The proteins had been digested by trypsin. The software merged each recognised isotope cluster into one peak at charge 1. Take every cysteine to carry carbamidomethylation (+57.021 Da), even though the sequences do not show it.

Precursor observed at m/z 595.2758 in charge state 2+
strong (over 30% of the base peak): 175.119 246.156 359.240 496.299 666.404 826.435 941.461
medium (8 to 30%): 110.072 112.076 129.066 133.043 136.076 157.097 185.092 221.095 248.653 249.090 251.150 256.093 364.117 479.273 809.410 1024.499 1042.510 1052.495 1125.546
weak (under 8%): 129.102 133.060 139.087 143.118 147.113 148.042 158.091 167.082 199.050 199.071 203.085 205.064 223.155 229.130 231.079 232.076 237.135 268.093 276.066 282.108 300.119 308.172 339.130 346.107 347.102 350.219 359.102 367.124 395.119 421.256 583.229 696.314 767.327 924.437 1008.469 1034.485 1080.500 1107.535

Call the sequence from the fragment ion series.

The neutral mass of the precursor (m/z 595.2758, 2+) is 1188.537 Da.

y series, C-terminal end first, starting from the mass of water plus a proton (19.018):
y1 175.119: +156.101 = R
y2 246.156: +71.037 = A
y3 359.240: +113.084 = L/I
y4 496.299: +137.059 = H
y6 666.404: +170.105 = a gap (could be A + V, or G + L/I, in either order)
y7 826.435: +160.031 = C(+57.02)
y8 941.461: +115.026 = D
y9 1042.510: +101.049 = T
Beyond the last y ion, up to the whole peptide (MH+): 147.03 = M(+15.99)

The b ions, taken from the N-terminus, build up from a proton (1.007):
b2 249.090: +248.083 = a gap (could be M(+15.99) + T, in either order)
b3 364.117: +115.027 = D

These steps get as far as M[Oxidation]TDC[170.105]HLAR, leaving the gaps open. L stands for leucine or isoleucine, which have the same mass.

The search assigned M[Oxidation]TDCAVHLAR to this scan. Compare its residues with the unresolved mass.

AV accounts for the 170.105 gap (calc. 170.106).
The whole peptide comes to 1188.538 Da, against 1188.537 measured.

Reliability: 99%
What each peak is:
y4: 496.299
y8: 941.461
y7: 826.435
y6: 666.404
y1: 175.119
y3: 359.240
y2: 246.156
y9: 1042.510
b2: 249.090
imm(H): 110.072
a2: 221.095
y9-H2O: 1024.499
imm(C(cam)): 133.043
b2-CH4SO: 185.092
int. HL: 251.150
y4-NH3: 479.273
y7-NH3: 809.410
b3: 364.117
y8-NH3: 924.437
int. DCA: 347.102
b2-H2O: 231.079
int. CA: 232.076
int. VH: 237.135
int. VHL: 350.219
int. HL-CO: 223.155
int. DC: 276.066
int. AVH: 308.172
int. AVHL: 421.256
b3-H2O: 346.107
b3-CH4SO: 300.119
y1-NH3: 158.091
y2-NH3: 229.130